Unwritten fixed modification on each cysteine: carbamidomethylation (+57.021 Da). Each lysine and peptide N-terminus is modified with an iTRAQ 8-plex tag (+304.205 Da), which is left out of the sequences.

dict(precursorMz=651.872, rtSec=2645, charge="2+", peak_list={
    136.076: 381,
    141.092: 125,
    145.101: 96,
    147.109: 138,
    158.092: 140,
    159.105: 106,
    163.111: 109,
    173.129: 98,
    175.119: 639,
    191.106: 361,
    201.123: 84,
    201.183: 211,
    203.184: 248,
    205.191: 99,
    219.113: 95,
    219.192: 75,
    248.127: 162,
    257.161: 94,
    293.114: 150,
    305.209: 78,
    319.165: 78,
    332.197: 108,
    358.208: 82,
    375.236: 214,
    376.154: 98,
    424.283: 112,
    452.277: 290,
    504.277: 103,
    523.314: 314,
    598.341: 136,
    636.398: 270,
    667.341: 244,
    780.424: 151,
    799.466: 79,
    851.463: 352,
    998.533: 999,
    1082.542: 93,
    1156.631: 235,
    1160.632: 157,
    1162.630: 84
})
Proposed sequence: FAIYETVR, 0.99
Mods: only the fixed ones | Cleavages seen: 6 of 7 | Observed mass: 1301.729 Da | Residues whose order the peaks leave open: T6-V7
Peak assignments: 136.076 [Y immonium], 158.092 [y1-NH3], 173.129 [TV-CO internal], 175.119 [y1], 201.123 [TV internal], 257.161 [y2-NH3], 293.114 [YE internal], 358.208 [y3-NH3], 375.236 [y3], 424.283 [a1], 452.277 [b1], 504.277 [y4], 523.314 [b2], 636.398 [b3], 667.341 [y5], 780.424 [y6], 799.466 [b4], 851.463 [y7]

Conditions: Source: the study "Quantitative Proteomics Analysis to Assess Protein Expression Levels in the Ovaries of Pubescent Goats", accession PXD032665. The specimen is from Capra hircus. Conditions of this sample: strain: Anhui white goat; material: ovary; itraq mix: prepubertal and pubertal ovaries. Cleavage enzyme: trypsin. Which instrument? Q Exactive HF.